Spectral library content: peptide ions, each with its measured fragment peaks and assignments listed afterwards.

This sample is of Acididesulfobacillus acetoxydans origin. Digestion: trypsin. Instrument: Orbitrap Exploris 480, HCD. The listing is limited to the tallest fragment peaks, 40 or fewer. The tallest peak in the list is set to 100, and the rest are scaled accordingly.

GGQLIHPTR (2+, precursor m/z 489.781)
[101.071,23] [Q immonium]
[110.072,8] [H immonium]
[115.051,7] [b2]
[129.103,100]
[132.078,5]
[147.114,10]
[175.120,17] [y1]
[187.145,10]
[215.115,4] [a3]
[215.140,7]
[242.188,4]
[243.110,48] [b3]
[248.161,9]
[255.644,12] [y4^2+]
[257.199,11]
[275.209,50]
[288.205,5]
[303.217,5]
[311.174,6]
[312.187,5] [y5^2+]
[328.200,9] [a4]
[343.239,7]
[356.195,30] [b4]
[361.247,6]
[368.728,7] [y6^2+]
[373.221,60] [y3]
[388.207,11]
[424.250,14]
[441.283,5] [a5]
[461.268,4] [y8^2+]
[469.276,6] [b5]
[471.293,9]
[472.279,21]
[481.268,10] [parent-NH3^2+]
[510.281,79] [y4]
[561.310,5]
[578.344,5] [a6]
[606.339,11] [b6]
[623.365,54] [y5]
[736.451,29] [y6]
Certainty: 99%

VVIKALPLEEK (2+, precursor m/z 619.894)
[110.072,15]
[120.082,22]
[129.103,100] [y1-H2O]
[130.087,14] [y1-NH3]
[136.076,16]
[147.114,30] [y1]
[171.151,24] [a2]
[175.121,12]
[199.145,28] [b2]
[205.084,10]
[242.189,11]
[276.159,12] [y2]
[432.251,9]
[464.283,11] [y8^2+]
[520.825,22] [y9^2+]
[598.312,11] [y5-NH3]
[601.323,20]
[601.823,30]
[610.339,10]
[610.811,23]
[615.338,35] [y5]
[624.446,9] [b6]
[632.332,13]
[685.854,11]
[708.889,13]
[728.417,18] [y6]
[743.379,16]
[745.382,22]
[760.400,17]
[799.458,39] [y7]
[801.481,12]
[816.909,9]
[852.422,9]
[873.482,16]
[882.435,12]
[927.560,25] [y8]
[938.473,15]
[938.986,10]
[979.516,18]
[1040.640,24] [y9]
Certainty: 99%